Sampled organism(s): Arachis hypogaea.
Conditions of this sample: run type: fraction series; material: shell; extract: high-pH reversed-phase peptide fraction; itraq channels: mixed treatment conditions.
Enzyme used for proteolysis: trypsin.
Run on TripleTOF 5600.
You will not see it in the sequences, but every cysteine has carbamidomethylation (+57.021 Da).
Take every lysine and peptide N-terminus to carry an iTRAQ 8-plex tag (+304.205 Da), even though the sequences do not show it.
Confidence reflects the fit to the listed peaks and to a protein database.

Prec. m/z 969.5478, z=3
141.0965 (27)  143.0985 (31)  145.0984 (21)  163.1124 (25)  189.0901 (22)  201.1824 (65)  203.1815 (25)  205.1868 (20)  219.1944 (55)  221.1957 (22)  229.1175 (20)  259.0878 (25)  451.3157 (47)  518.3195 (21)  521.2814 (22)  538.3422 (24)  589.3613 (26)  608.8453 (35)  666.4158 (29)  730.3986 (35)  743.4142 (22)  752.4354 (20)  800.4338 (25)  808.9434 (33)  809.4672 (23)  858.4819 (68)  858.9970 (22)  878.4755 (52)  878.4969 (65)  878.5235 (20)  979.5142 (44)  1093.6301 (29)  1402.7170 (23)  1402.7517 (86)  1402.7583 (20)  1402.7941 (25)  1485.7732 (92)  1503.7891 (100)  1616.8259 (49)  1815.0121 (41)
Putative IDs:
* TDRPISLEADTLVVLTPDQSK [near certain]
Chemical formula: C113[13C]14H216N32[15N]2O42
Precursor mass error: -0.2 ppm
Bonds covered: 11 of 20
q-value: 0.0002
Precursor neutral mass: 2905.622 Da
Residues the ladder does not order: T1-D2, R3-E8, A9-D10, L15-T16, P17-D18
Identified fragments:
* 451.32 = y1
* 538.34 = y2
* 666.42 = y3
* 878.50 = y5
* 521.28 = b2
* 608.85 = b8 2+
* 1402.75 = b10
* 1503.79 = b11
* 808.94 = b12 2+
* 858.48 = b13 2+
* 1815.01 = b14
* 1485.77 = b11-H2O
* 800.43 = b12-NH3 2+